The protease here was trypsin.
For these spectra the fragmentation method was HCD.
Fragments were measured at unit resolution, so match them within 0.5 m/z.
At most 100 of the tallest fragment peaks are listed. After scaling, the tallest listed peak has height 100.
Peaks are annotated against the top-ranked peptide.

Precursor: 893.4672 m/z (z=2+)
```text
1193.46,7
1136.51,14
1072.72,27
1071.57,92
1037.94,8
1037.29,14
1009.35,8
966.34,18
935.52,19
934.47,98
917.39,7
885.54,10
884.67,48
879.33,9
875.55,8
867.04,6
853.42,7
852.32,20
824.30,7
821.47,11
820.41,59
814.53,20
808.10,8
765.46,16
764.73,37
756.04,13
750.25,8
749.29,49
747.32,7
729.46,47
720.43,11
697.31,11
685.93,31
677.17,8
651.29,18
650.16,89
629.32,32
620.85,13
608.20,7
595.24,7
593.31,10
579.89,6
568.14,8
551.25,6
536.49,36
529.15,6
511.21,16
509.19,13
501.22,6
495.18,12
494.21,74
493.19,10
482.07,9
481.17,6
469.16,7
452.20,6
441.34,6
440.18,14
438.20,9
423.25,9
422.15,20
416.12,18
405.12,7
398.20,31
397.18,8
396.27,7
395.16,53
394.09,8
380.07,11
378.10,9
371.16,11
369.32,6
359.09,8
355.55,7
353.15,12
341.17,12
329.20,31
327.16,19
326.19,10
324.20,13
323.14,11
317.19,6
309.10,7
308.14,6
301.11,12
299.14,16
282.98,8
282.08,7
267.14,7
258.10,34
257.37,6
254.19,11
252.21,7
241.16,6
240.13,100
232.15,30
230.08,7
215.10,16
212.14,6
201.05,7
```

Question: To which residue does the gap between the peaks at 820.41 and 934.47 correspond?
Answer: The gap comes to 114.06. The residue that fits is asparagine (N), residue mass 114.04.

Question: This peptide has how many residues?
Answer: Number of residues: 18.

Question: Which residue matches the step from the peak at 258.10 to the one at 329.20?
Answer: Observed 71.10, residue mass 71.04, matched to alanine (A).

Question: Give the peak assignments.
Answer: 232.15 y2+, 395.16 y3+, 494.21 y4+, 593.31 y5+, 650.16 y6+, 749.29 y7+, 820.41 y8+, 934.47 y9+, 1071.57 y10+, 536.49 y10++, 629.32 y12++, 685.93 y13++, 729.46 y14++, 764.73 y15++, 814.53 y16++, 258.10 b3+, 329.20 b4+, 416.12 b5+, 529.15 b6+, 852.32 b9+, 966.34 b10+, 1136.51 b12+, 1193.46 b13+, 215.10 y2-NH3+, 378.10 y3-NH3+, 917.39 y9-NH3+, 240.13 b3-H2O+, 398.20 b5-H2O+, 511.21 b6-H2O+, 697.31 b8-H2O+, 230.08 a3+, 301.11 a4+, 501.22 a6+, 884.67 parent-H2O++, 396.27 y3+ isotope, 495.18 y4+ isotope, 651.29 y6+ isotope, 750.25 y7+ isotope, 821.47 y8+ isotope, 853.42 b9+ isotope, 935.52 y9+ isotope, 1072.72 y10+ isotope

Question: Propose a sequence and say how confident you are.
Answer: GTVASLGEHNAVGVVYGR
Est. probability: 0.99

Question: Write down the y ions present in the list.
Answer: y2, y3, y4, y5, y6, y7, y8, y9, y10, y12, y13, y14, y15 and y16.

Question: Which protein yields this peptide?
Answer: NADH dehydrogenase-like protein YumB (yumB, O05267), residues 352 to 369.